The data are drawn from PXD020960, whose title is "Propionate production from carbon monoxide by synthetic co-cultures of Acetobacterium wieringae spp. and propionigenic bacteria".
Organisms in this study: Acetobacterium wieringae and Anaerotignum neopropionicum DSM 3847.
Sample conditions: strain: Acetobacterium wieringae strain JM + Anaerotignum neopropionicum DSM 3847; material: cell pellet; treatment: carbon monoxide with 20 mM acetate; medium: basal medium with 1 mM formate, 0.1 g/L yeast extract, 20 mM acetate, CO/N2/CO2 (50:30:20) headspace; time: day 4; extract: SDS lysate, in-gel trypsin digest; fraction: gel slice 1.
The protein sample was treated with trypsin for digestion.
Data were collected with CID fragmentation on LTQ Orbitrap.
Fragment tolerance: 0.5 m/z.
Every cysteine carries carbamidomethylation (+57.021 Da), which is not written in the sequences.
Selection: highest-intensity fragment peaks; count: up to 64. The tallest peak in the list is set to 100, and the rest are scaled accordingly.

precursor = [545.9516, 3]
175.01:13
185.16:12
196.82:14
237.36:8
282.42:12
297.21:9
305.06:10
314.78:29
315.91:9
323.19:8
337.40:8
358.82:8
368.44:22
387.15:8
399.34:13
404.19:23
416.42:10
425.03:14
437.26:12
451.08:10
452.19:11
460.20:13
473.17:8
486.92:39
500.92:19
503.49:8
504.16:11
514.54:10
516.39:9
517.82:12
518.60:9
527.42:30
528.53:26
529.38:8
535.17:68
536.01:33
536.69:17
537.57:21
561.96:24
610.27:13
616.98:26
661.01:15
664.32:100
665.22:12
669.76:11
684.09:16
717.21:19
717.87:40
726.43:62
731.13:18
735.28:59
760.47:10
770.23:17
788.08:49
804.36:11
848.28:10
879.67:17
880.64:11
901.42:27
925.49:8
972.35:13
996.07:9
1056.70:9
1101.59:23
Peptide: LAITYPEIAEMQTR (confidence 99%)
PTMs: none
Formula: C72H118N18O23S
Calculated mass: 1634.8338 Da
Intensity explained: 47%
Bonds covered: 10 of 13
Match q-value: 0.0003
Precursor neutral mass: 1634.833 Da
Order taken from the database: L1-A2, P6-E7, Q12-T13
Matched peaks: 175.01: y1; 185.16: b2; 387.15: y3-NH3; 399.34: b4; 404.19: y3; 425.03: y7^2; 451.08: b8^2; 486.92: b9^2; 535.17: y4; 537.57: y9^2; 616.98: b11^2; 664.32: y5; 665.22: y5 isotope; 669.76: y11^2; 717.21: y6-H2O or y12-H2O^2; 726.43: y12^2; 735.28: y6; 848.28: y7; 901.42: b8; 972.35: b9; 1101.59: b10